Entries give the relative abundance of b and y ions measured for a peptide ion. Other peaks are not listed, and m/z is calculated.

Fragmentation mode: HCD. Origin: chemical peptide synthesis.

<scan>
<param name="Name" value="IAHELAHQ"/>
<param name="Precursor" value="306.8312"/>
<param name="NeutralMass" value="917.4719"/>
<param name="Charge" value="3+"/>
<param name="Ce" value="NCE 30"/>
<mz>147.076 284.135 322.187 355.172 367.683 403.201 451.230 468.257 597.299</mz>
<intensity>90.0 90.0 29.0 37.0 78.0 22.0 100.0 25.0 51.0</intensity>
<annotation>"y1" "y2" "b3" "y3" "y6^2" "y7^2" "b4" "y4" "y5"</annotation>
</scan>

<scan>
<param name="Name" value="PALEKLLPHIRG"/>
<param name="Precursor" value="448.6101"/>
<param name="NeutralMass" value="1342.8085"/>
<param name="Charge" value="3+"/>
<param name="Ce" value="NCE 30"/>
<mz>169.097 232.140 241.645 282.181 290.172 326.705 345.224 346.714 383.247 411.224 467.303 482.283 531.825 539.319 579.336 588.367 623.885 652.403 692.420 765.487 805.504 933.599 1062.642</mz>
<intensity>21.0 3.0 8.0 6.0 38.0 7.0 10.0 3.0 5.0 8.0 12.0 16.0 7.0 7.0 100.0 12.0 22.0 10.0 21.0 3.0 15.0 3.0 2.0</intensity>
<annotation>"b2" "y2" "y4^2" "b3" "y5^2" "b6^2" "y3" "y6^2" "b7^2" "b4" "y8^2" "y4" "y9^2" "b5" "y5" "y10^2" "y11^2" "b6" "y6" "b7" "y7" "y8" "y9"</annotation>
</scan>

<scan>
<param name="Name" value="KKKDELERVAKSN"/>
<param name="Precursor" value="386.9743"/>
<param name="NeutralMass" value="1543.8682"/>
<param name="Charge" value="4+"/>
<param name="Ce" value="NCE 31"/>
<mz>129.102 133.061 220.093 250.663 257.197 306.179 337.701 348.188 371.727 399.903 402.222 419.225 430.233 442.602 458.764 471.612 472.932 523.285 580.799 599.351 644.846</mz>
<intensity>100.0 35.0 17.0 8.0 9.0 4.0 8.0 6.0 5.0 8.0 26.0 9.0 5.0 6.0 37.0 7.0 62.0 19.0 25.0 20.0 24.0</intensity>
<annotation>"b2^2" "y1" "y2" "b4^2" "b2" "y8^3" "y6^2" "y3" "b6^2" "b10^3" "y7^2" "y4" "y11^3" "b11^3" "y8^2" "b12^3" "y12^3" "y9^2" "y10^2" "b10^2" "y11^2"</annotation>
</scan>

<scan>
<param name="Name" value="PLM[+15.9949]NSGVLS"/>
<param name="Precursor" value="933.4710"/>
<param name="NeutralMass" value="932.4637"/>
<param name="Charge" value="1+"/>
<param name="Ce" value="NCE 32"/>
<mz>211.144 358.180 472.222 559.254 616.276 715.344 828.428</mz>
<intensity>26.0 100.0 33.0 26.0 29.0 60.0 26.0</intensity>
<annotation>"b2" "b3" "b4" "b5" "b6" "b7" "b8"</annotation>
</scan>

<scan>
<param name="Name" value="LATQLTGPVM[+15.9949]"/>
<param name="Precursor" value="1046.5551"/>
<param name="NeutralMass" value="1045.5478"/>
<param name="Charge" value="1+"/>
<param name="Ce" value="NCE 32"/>
<mz>166.053 185.128 265.122 286.176 362.174 414.235 419.196 520.244 527.319 628.366 633.328 685.388 761.386 782.441 862.434 881.509</mz>
<intensity>23.0 6.0 9.0 5.0 76.0 15.0 100.0 46.0 10.0 6.0 13.0 6.0 2.0 2.0 1.0 2.0</intensity>
<annotation>"y1" "b2" "y2" "b3" "y3" "b4" "y4" "y5" "b5" "b6" "y6" "b7" "y7" "b8" "y8" "b9"</annotation>
</scan>

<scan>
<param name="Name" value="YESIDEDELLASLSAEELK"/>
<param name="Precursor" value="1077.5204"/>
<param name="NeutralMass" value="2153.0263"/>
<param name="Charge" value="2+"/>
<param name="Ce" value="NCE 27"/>
<mz>147.113 260.197 293.113 380.145 389.239 493.229 518.282 589.319 608.256 676.351 737.299 789.435 852.326 876.467 947.504 981.368 1060.589 1094.452 1173.672 1207.536 1278.574 1302.715 1417.742 1546.785 1661.812 1861.928</mz>
<intensity>6.0 9.0 32.0 28.0 10.0 3.0 10.0 12.0 11.0 38.0 5.0 21.0 7.0 71.0 100.0 7.0 65.0 8.0 29.0 6.0 4.0 17.0 25.0 13.0 33.0 8.0</intensity>
<annotation>"y1" "y2" "b2" "b3" "y3" "b4" "y4" "y5" "b5" "y6" "b6" "y7" "b7" "y8" "y9" "b8" "y10" "b9" "y11" "b10" "b11" "y12" "y13" "y14" "y15" "y17"</annotation>
</scan>

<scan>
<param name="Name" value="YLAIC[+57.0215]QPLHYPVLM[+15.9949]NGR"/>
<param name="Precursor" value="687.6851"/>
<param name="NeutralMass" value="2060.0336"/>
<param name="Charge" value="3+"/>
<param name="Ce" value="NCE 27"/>
<mz>277.155 348.192 401.716 551.777 606.303 608.319 656.845 678.842 720.874 800.890 802.424 857.432 892.950 949.492 965.487 1102.546 1312.683</mz>
<intensity>25.0 15.0 2.0 4.0 1.0 2.0 15.0 2.0 4.0 40.0 14.0 31.0 100.0 11.0 6.0 4.0 5.0</intensity>
<annotation>"b2" "b3" "y7^2" "y9^2" "y5" "y10^2" "y11^2" "b11^2" "y12^2" "y13^2" "y7" "y14^2" "y15^2" "y16^2" "y8" "y9" "y11"</annotation>
</scan>

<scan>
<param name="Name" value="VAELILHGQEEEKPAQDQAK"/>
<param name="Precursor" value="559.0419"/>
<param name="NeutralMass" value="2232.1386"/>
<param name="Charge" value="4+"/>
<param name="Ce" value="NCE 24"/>
<mz>171.113 300.155 346.208 379.196 413.239 443.243 507.764 532.253 569.948 572.286 607.643 636.807 645.337 688.352 712.031 729.347 757.384 797.876 854.418 910.961</mz>
<intensity>28.0 6.0 1.0 3.0 2.0 1.0 2.0 5.0 9.0 1.0 15.0 1.0 26.0 100.0 82.0 8.0 8.0 7.0 6.0 1.0</intensity>
<annotation>"b2" "b3" "y3" "y7^2" "b4" "y8^2" "y9^2" "y14^3" "y15^3" "y10^2" "y16^3" "y11^2" "y17^3" "y18^3" "y19^3" "y13^2" "y7" "y14^2" "y15^2" "y16^2"</annotation>
</scan>

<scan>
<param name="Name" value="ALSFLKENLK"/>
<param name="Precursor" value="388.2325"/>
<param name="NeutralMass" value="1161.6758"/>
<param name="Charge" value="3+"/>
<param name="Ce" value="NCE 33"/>
<mz>147.113 185.128 260.197 272.160 316.192 372.734 374.240 395.229 446.269 452.250 489.785 503.282 546.327 631.377 744.461 891.530 978.562</mz>
<intensity>96.0 28.0 21.0 4.0 6.0 19.0 28.0 17.0 23.0 6.0 49.0 67.0 10.0 100.0 87.0 12.0 8.0</intensity>
<annotation>"y1" "b2" "y2" "b3" "y5^2" "y6^2" "y3" "b7^2" "y7^2" "b8^2" "y8^2" "y4" "y9^2" "y5" "y6" "y7" "y8"</annotation>
</scan>

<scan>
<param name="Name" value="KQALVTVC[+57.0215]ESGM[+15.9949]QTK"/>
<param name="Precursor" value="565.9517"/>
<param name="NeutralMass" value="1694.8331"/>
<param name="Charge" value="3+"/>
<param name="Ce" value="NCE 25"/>
<mz>147.113 248.160 257.161 290.642 321.203 328.198 334.158 370.737 376.219 398.679 441.282 450.752 478.694 515.273 523.254 528.228 540.350 558.790 578.752 580.276 628.286 641.398 667.308 720.347 740.466 775.371 796.351 900.497 956.381 1029.540 1055.450</mz>
<intensity>12.0 9.0 2.0 1.0 11.0 4.0 14.0 9.0 5.0 3.0 12.0 8.0 80.0 3.0 7.0 15.0 55.0 3.0 5.0 51.0 1.0 84.0 100.0 2.0 83.0 3.0 79.0 12.0 98.0 5.0 8.0</intensity>
<annotation>"y1" "y2" "b2" "y5^2" "b6^2" "b3" "y6^2" "b7^2" "y3" "y7^2" "b4" "b8^2" "y8^2" "b9^2" "y4" "y9^2" "b5" "b10^2" "y10^2" "y5" "y11^2" "b6" "y6" "y13^2" "b7" "b14^2" "y7" "b8" "y8" "b9" "y9"</annotation>
</scan>